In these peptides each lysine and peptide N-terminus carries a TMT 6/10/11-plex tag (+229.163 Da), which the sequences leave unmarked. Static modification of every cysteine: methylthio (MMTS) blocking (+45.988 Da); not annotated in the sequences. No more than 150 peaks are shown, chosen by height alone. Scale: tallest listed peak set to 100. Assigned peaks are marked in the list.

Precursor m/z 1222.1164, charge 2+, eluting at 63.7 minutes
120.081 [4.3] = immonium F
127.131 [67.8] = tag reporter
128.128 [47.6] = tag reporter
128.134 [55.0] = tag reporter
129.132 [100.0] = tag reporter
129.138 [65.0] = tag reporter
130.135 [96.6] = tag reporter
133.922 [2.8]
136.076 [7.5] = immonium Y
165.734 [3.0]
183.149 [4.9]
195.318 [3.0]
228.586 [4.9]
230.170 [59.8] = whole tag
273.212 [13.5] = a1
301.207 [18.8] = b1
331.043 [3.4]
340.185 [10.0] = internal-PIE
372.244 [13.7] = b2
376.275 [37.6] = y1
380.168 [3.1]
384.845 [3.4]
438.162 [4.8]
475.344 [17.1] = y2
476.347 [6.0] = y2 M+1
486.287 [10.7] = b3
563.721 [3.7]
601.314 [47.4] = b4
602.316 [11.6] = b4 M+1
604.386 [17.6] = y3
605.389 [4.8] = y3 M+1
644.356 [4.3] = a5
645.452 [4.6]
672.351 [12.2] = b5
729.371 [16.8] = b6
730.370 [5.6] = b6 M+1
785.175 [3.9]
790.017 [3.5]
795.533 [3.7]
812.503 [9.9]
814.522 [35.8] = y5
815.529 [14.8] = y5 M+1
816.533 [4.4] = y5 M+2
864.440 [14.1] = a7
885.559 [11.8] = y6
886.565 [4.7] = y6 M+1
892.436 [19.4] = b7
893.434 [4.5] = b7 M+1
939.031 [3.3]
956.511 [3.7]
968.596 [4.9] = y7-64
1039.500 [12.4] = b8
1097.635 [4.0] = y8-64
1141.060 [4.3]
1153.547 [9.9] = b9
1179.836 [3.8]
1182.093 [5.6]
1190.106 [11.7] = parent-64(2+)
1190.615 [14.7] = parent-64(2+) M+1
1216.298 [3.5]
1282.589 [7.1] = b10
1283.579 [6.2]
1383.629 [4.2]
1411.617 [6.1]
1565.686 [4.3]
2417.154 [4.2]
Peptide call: AANDAGYFNEEM[Oxidation]APIEVK
Estimated confidence: 0.99
Modifications: oxidation on M12; Formula: C102[13C]8H169N23[15N]2O35S; Share of listed intensity explained: 89%; Backbone bonds with an ion: 15 of 17; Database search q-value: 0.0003; Stretches of unproven order: E11-M12, P14-I15

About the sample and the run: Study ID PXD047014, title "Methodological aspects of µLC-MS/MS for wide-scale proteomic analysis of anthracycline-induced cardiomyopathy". Sample from Oryctolagus cuniculus. Sample details: strain: New Zealand White; material: left ventricular myocardium; tmt channels: daunorubicin-treated and saline control, 3 animals each. The peptides come from proteins digested with trypsin. Instrument = Q Exactive; fragmentation = HCD.